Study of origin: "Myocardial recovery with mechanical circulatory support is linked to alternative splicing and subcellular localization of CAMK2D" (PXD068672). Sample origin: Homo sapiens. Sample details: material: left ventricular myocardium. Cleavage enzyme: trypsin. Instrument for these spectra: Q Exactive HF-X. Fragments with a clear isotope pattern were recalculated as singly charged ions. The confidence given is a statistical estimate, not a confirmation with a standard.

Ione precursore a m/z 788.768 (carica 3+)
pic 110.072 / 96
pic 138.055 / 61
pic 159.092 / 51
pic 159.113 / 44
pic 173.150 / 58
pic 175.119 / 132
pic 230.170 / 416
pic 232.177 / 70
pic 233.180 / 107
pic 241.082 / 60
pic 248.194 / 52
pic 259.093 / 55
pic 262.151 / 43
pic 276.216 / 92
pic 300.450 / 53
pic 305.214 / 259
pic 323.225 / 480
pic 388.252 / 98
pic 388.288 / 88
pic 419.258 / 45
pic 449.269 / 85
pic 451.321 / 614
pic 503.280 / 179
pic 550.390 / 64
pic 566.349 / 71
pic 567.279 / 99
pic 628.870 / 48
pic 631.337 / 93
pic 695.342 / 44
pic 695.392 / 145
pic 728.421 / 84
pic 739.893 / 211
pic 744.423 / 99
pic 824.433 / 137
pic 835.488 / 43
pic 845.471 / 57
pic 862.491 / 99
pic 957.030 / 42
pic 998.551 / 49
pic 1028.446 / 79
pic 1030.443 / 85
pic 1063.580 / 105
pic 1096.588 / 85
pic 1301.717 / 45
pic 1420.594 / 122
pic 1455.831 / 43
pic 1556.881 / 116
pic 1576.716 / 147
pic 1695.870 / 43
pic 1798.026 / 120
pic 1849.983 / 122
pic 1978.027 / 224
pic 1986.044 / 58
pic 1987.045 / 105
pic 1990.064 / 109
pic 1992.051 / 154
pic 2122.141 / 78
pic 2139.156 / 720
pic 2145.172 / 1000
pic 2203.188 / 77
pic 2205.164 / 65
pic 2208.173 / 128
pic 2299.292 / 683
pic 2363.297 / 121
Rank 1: [TMTpro]-M[Oxidation]DQITAQK[TMTpro]EEDK[TMTpro]
Confidence: very high
Calculated mass: 2363.2824 Da
Bond coverage: 10 of 11
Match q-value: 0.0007
Protein's organism: Homo sapiens
Observed mass: 2363.282 Da
Order not shown by the fragments: A6-Q7
Annotated peaks:
y1 451.32
y2 566.35
y3 695.39
y4 824.43
y5^2 628.87
y7 1455.83
y7^2 728.42
y8 1556.88
y9^2 835.49
y10 1798.03
y11^2 957.03
b2 567.28
b3 695.34
b2-CH4SO 503.28
b3-CH4SO 631.34
b4-CH4SO 744.42
b5-CH4SO 845.47
b11-CH4SO 1849.98
whole tag 305.21